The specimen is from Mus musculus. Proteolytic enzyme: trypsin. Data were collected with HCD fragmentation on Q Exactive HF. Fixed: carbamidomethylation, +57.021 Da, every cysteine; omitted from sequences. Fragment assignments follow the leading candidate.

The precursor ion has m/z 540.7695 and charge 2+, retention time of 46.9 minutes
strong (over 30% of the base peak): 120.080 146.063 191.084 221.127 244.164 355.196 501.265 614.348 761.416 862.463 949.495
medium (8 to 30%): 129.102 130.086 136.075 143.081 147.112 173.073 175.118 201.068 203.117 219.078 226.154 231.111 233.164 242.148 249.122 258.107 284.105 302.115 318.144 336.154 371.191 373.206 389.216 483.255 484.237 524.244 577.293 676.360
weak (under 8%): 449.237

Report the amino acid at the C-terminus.
Lysine, written K.

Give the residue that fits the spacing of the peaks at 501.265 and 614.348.
The gap amounts to 113.083; the matching residue is leucine or isoleucine (L/I) at residue mass 113.084.

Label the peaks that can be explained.
| m/z | ion |
|---|---|
| 244.164 | y2 |
| 191.084 | a2 |
| 614.348 | y5 |
| 761.416 | y6 |
| 949.495 | y8 |
| 355.196 | y3-H2O |
| 501.265 | y4 |
| 120.080 | Imm-F |
| 862.463 | y7 |
| 221.127 | internal TF-CO |
| 302.115 | b3-H2O |
| 219.078 | b2 |
| 129.102 | y1-H2O |
| 258.107 | internal QE |
| 147.112 | y1 |
| 201.068 | b2-H2O |
| 249.122 | internal TF |
| 484.237 | y4-NH3 |
| 373.206 | y3 |
| 318.144 | internal STF-H2O |
| 242.148 | internal IQ |
| 483.255 | y4-H2O |
| 226.154 | y2-H2O |
| 371.191 | internal IQE |
| 336.154 | internal STF |
| 389.216 | internal FIQ |
| 231.111 | internal TF-H2O |
| 130.086 | y1-NH3 |
| 449.237 | internal STFI |

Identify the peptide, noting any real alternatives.
MSTFIQEPK (prob. 99%)